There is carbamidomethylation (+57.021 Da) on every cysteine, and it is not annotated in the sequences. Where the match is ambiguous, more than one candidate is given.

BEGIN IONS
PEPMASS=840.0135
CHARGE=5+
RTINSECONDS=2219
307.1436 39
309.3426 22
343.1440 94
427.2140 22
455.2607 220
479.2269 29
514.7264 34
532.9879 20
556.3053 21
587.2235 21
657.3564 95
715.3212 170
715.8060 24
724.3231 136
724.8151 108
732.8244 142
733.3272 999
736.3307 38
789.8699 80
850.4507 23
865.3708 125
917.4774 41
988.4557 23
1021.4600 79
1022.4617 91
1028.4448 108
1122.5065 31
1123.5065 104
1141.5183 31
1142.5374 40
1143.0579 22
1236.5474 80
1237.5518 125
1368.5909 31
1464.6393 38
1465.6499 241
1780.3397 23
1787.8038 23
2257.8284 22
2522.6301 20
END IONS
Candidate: YNNVLGEYEEYITKLFNYHKVLPMNTGVEAGETACK with an M+1 precursor (outside chance, 35%); or YNNVLGEYEEYITKLFNYHKVLPMN(+0.98)TGVEAGETACK (outside chance, 20%)
Ions assigned (best match): 307.1436: y2 | 343.1440: internal PMN | 479.2269: y4 | 732.8244: y14^2 | 733.3272: y14^2 iso1 | 736.3307: y7 | 865.3708: y8 | 1021.4600: y10 | 1022.4617: y10 iso1 | 1122.5065: y11 | 1123.5065: y11 iso1 | 1236.5474: y12 | 1237.5518: y12 iso1 | 1464.6393: y14 | 1465.6499: y14 iso1

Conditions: The sample was obtained from Homo sapiens. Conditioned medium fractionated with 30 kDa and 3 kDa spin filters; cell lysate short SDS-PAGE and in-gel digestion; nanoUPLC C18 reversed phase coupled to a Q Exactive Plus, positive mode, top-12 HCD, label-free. The sample: strain: primary adipose-derived stem cells; medium: StemPro E8 serum- and albumin-free medium; time: 24 h preconditioning; method: nanoUPLC C18 reversed phase, Q Exactive Plus, positive mode, label-free. Ion dissociation was performed by HCD.